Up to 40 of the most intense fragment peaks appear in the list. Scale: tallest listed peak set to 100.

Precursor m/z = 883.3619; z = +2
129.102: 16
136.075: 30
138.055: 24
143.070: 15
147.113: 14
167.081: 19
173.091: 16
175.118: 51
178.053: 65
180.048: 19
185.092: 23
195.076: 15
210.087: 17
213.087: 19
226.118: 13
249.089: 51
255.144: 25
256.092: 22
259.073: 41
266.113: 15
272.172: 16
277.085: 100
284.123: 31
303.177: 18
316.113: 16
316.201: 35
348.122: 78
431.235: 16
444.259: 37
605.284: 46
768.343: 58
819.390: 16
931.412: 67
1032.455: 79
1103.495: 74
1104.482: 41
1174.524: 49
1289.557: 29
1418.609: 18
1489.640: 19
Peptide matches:
- M(ox)EAEDAATYYC(pam)QQR, 90%
Elemental formula: C72H108N20O28S2
Share of listed intensity explained: 67%
Bond coverage: 12 of 13
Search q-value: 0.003
Order not shown by the fragments: M1-E2
What each peak is: 175.12 (y1 +R) | 303.18 (y2 +Q) | 431.24 (y3 +Q) | 605.28 (y4 +C(pam)) | 768.34 (y5 +Y) | 931.41 (y6 +Y) | 1032.46 (y7 +T) | 1103.50 (y8 +A) | 1174.52 (y9 +A) | 1289.56 (y10 +D) | 1418.61 (y11 +E) | 1489.64 (y12 +A) | 277.09 (b2 +M(ox)E) | 348.12 (b3 +A) | 213.09 (b2-CH4SO) | 259.07 (b2-H2O) | 284.12 (b3-CH4SO) | 249.09 (a2) | 173.09 (int AT) | 316.11 (int AED) | 136.08 (immonium Y)

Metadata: Proteolysis was carried out with trypsin. The spectra come from Q Exactive, and fragmentation was by HCD.